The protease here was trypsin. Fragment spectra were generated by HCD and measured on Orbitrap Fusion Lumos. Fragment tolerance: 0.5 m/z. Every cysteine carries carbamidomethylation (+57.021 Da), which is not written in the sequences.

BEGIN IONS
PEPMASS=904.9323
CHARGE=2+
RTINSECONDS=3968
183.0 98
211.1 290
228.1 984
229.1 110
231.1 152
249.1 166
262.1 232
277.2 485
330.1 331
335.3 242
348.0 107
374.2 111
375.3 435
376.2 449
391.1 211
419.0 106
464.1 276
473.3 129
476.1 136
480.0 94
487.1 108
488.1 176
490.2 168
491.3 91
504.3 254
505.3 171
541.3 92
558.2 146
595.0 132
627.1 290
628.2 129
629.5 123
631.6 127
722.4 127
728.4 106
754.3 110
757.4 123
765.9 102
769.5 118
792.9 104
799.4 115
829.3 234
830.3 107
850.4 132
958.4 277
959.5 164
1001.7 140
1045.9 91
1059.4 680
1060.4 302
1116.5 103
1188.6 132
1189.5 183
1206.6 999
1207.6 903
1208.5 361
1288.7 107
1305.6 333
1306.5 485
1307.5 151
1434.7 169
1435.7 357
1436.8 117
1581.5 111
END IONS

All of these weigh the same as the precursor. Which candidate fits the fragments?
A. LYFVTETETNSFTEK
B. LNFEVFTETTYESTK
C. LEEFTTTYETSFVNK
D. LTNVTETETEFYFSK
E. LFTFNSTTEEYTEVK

B, LNFEVFTETTYESTK. Per candidate, the matched b and y ions number 1 for A, 15 for B, 2 for C, 0 for D and 3 for E.

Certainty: 99%
Matched peaks:
335.3: y_3
464.1: y_4
627.1: y_5
728.4: y_6
829.3: y_7
958.4: y_8
480.0: y_8(2+)
1059.4: y_9
1206.6: y_10
1305.6: y_11
1434.7: y_12
1581.5: y_13
228.1: b_2
375.3: b_3
504.3: b_4
231.1: y_2-NH3
1188.6: y_10-H2O
1189.5: y_10-NH3
1288.7: y_11-NH3
211.1: b_2-NH3
487.1: b_4-NH3
722.4: a_6
628.2: y_5 iso1
830.3: y_7 iso1
959.5: y_8 iso1
1060.4: y_9 iso1
1207.6: y_10 iso1